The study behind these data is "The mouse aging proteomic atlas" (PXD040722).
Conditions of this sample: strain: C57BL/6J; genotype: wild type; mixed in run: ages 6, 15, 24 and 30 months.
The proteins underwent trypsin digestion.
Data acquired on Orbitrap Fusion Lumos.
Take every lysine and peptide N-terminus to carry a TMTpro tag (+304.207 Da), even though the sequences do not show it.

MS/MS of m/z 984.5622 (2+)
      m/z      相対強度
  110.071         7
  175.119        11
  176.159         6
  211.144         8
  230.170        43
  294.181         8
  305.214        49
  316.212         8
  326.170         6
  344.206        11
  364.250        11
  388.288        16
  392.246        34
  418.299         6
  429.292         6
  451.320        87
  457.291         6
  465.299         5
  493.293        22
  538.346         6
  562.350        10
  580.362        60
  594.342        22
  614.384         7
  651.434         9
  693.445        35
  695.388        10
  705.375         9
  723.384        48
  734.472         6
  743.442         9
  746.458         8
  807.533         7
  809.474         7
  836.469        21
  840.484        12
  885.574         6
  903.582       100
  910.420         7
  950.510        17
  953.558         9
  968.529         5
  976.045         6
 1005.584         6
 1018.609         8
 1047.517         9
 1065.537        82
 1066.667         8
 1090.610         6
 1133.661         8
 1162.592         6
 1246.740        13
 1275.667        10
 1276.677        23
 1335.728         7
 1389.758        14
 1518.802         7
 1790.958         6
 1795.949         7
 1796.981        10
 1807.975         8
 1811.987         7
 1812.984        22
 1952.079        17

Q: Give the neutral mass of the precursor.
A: A neutral mass of 1967.110 Da follows from (m/z − 1.00728) × 2.

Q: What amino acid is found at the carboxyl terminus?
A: Lysine (K)

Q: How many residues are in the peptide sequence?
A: The peptide is 12 residues long.

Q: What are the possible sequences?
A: {"STTELNDPLIEK": "99%"}

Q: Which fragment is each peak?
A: 211.144 is internal PL, 305.214 is tag ion, 326.170 is internal DPL, 364.250 is a1, 392.246 is b1, 451.320 is y1, 465.299 is a2, 493.293 is b2, 562.350 is y2-H2O, 580.362 is y2, 594.342 is b3, 693.445 is y3, 695.388 is a4, 705.375 is b4-H2O, 723.384 is b4, 836.469 is b5, 885.574 is y5-H2O, 903.582 is y5, 950.510 is b6, 976.045 is parent-NH3^2, 1018.609 is y6, 1047.517 is b7-H2O, 1065.537 is b7, 1162.592 is b8, 1275.667 is b9

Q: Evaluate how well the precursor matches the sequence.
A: We calculate m/z 984.5609, so the error is +1.3 ppm.